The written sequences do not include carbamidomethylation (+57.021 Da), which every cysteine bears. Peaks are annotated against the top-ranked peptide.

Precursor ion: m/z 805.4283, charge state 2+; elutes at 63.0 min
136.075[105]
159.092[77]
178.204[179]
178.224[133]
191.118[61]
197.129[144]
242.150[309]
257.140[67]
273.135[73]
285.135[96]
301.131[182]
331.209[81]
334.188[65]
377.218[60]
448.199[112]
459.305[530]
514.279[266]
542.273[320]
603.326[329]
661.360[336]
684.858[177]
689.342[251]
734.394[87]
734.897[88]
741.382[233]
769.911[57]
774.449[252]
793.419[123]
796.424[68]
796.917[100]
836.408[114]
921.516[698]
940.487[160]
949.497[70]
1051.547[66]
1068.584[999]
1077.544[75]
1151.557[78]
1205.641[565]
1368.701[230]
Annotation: 1068.584 (y9); 921.516 (y8); 1205.641 (y10); 459.305 (y4); 661.360 (y6); 603.326 (y10^2); 542.273 (b5); 242.150 (b3); 514.279 (a5); 774.449 (y7); 689.342 (b6); 1368.701 (y11); 301.131 (int. YH); 684.858 (y11^2); 836.408 (b7); 448.199 (int. YHF); 136.075 (Y immonium); 796.917 (precursor-NH3^2); 285.135 (int. HF); 734.897 (y12^2 isotope); 734.394 (y12^2); 1151.557 (b10); 273.135 (int. YH-CO); 949.497 (b8); 796.424 (precursor-H2O^2); 257.140 (int. HF-CO); 769.911 (y13^2)
Proposed sequence: AAVYHFFISDGVRK, 99%
Mods: none | Monoisotopic mass: 1608.8413 Da | Precursor error: +0.5 ppm | Bond coverage: 9 of 13 | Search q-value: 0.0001

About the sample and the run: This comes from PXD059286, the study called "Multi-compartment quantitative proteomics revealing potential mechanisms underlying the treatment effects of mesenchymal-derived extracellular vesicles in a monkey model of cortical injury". organism=Macaca mulatta. The sample: material: depleted plasma; health: cortical injury of primary motor cortex; time: 14 days after injury (before second infusion). The digesting enzyme was trypsin. Precursors were fragmented using HCD; instrument: Orbitrap Fusion Lumos.